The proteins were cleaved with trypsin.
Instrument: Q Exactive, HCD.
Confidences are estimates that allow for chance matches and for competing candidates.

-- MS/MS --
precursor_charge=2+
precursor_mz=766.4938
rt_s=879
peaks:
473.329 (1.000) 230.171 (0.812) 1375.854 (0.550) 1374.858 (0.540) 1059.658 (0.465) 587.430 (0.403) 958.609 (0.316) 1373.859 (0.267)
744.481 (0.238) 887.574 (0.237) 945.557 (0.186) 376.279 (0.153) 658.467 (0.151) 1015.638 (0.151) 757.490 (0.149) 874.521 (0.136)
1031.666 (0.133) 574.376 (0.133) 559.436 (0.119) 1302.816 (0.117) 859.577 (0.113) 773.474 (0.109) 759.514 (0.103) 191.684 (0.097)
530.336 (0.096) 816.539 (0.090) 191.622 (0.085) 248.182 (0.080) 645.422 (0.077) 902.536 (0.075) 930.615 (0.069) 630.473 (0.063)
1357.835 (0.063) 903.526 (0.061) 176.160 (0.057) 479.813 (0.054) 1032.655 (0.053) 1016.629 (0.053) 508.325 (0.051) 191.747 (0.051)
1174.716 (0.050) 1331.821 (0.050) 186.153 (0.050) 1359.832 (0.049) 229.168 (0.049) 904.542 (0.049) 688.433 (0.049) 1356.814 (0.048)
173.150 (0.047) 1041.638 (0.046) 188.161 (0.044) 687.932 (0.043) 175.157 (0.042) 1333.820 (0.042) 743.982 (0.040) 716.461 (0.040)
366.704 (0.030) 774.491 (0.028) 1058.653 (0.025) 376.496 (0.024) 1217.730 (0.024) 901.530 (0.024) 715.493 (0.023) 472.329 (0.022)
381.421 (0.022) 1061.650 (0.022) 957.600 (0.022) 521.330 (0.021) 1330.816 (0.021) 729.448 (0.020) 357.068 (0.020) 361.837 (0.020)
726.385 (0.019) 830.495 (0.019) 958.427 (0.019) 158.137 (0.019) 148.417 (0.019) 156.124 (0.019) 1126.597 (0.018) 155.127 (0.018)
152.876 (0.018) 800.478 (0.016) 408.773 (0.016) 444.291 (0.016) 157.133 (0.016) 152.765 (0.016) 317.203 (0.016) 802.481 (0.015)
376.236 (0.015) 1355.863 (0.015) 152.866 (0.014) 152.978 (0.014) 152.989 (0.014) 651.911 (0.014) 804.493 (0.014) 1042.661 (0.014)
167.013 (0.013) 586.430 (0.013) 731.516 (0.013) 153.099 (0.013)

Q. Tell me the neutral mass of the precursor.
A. 1530.973 Da. Working: subtract the proton mass 1.00728 from the m/z, then multiply by 2.

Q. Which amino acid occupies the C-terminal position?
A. Lysine (K).

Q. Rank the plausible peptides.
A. [+229.1629]-K[+229.1629]ATGAATPK[+229.1629]
Est. probability: 99%

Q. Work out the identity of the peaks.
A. 230.171 = tag ion, 376.279 = y1, 408.773 = b4(2+), 444.291 = b5(2+), 473.329 = y2, 479.813 = b6(2+), 521.330 = b7-H2O(2+), 530.336 = b7(2+), 559.436 = a1, 574.376 = y3, 587.430 = b1, 630.473 = a2, 645.422 = y4, 658.467 = b2, 716.461 = y5, 731.516 = a3, 757.490 = prec-H2O(2+), 759.514 = b3, 773.474 = y6, 816.539 = b4, 859.577 = a5, 874.521 = y7, 887.574 = b5, 930.615 = a6, 945.557 = y8, 958.609 = b6, 1031.666 = a7, 1041.638 = b7-H2O, 1059.658 = b7

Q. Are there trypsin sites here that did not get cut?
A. Total missed: 1 (after K1).

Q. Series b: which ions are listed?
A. b1, b2, b3, b4, b5, b6 and b7.